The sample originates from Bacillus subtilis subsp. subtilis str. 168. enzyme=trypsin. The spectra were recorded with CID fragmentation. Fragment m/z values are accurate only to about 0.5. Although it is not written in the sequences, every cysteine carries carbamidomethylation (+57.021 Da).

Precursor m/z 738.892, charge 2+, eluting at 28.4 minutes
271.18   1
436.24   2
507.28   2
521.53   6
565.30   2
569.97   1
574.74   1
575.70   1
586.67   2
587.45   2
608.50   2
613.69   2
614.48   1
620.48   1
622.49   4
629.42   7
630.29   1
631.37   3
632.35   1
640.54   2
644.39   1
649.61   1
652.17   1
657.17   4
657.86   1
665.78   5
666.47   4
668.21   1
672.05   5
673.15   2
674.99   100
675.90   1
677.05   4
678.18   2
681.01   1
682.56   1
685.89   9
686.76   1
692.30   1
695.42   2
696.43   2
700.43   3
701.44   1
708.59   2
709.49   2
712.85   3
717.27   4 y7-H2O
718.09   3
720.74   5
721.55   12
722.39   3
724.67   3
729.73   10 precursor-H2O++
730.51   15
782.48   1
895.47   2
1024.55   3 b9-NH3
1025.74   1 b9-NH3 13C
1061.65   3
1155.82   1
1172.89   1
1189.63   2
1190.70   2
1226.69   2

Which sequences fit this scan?
MRGQIRGLEMASK
Probability: 0.99

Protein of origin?
Flagellin (hag, P02968), residues 52 to 64.